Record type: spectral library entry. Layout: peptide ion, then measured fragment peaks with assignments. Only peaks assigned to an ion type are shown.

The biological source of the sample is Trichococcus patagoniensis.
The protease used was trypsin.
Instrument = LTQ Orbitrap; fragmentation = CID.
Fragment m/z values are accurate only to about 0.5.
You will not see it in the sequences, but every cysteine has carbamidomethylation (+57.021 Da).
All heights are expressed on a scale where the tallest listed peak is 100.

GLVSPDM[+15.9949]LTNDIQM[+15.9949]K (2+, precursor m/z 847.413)
403.99 4% = y3-H2O
535.20 4% = y4
650.23 4% = y5
669.28 38% = y11^2+
712.80 100% = y12^2+
762.14 19% = y13^2+
764.09 5% = y6
801.09 2% = a8
811.30 2% = b8-H2O
828.96 14% = b8
829.93 4% = b8 isotope
838.10 8% = precursor-H2O^2+
865.21 12% = y7
930.24 5% = b9
978.32 4% = y8
1026.26 2% = b10-H2O
1044.47 3% = b10
1125.25 5% = y9
1159.18 5% = b11
1240.46 3% = y10
1254.45 4% = b12-H2O
1272.29 9% = b12
1337.31 31% = y11
1383.37 2% = b13-NH3
1400.31 8% = b13
1424.44 14% = y12
1547.50 2% = b14
Chance of being right: 0.99

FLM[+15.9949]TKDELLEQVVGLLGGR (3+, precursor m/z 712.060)
289.17 18% = y3
402.26 8% = y4
497.66 2% = b8^2+
515.30 6% = y5
516.35 2% = y5 isotope
571.03 2% = y11^2+
572.29 23% = y6
637.39 2% = b5
671.55 23% = y7
672.52 2% = y7 isotope
673.83 7% = b11-H2O^2+
682.77 15% = b11^2+
732.22 43% = b12^2+
770.37 5% = y8
772.88 8% = b13-H2O^2+
781.71 45% = b13^2+
810.19 20% = b14^2+
867.31 9% = b15^2+
923.34 100% = b16^2+
951.77 29% = b17^2+
980.51 5% = b18^2+
1107.44 4% = b9
1108.43 1% = b9 isotope
Chance of being right: 0.99

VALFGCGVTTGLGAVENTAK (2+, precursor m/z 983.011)
433.04 8% = y4
562.04 13% = y5
647.97 7% = b6
661.23 24% = y6
732.20 11% = y7
733.38 4% = y7 isotope
776.16 15% = a8
786.18 11% = b8-H2O
789.22 50% = y8
790.29 10% = y8 isotope
804.18 35% = b8
805.19 14% = b8 isotope
841.21 15% = y17^2+
887.26 7% = b9-H2O
888.32 3% = b9-H2O isotope
897.86 34% = y18^2+
902.49 14% = y9
959.15 42% = y10
960.25 8% = y10 isotope
988.40 12% = b10-H2O
1006.32 8% = b10
1060.40 22% = y11
1061.43 10% = y11 isotope
1063.34 7% = b11
1161.49 100% = y12
1162.45 15% = y12 isotope
1176.16 43% = b12
1177.32 9% = b12 isotope
1260.54 8% = y13
1286.30 5% = b14-H2O
1304.28 25% = b14
1305.22 4% = b14 isotope
1317.38 30% = y14
1318.45 17% = y14 isotope
1403.34 22% = b15
1404.46 8% = b15 isotope
1534.36 31% = y16
1535.51 22% = y16 isotope
1646.53 4% = b17
1681.56 3% = y17
Chance of being right: 0.99

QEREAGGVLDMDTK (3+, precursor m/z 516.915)
248.28 21% = y2
361.68 12% = y6^2+
363.28 2% = y3
405.20 20% = b8-H2O^2+
414.09 29% = b3 or b8^2+
461.70 9% = b9-H2O^2+
470.72 10% = b9^2+
474.41 14% = y13^3+
494.26 18% = y4
504.24 18% = y10^2+
609.32 34% = y5
642.19 100% = b12-H2O^2+
646.62 10% = y12^2+
651.22 26% = b12^2+
711.18 27% = y13^2+
722.16 57% = y6
723.14 4% = y6 isotope
728.34 15% = b7
827.30 41% = b8
828.40 2% = b8 isotope
Chance of being right: 0.99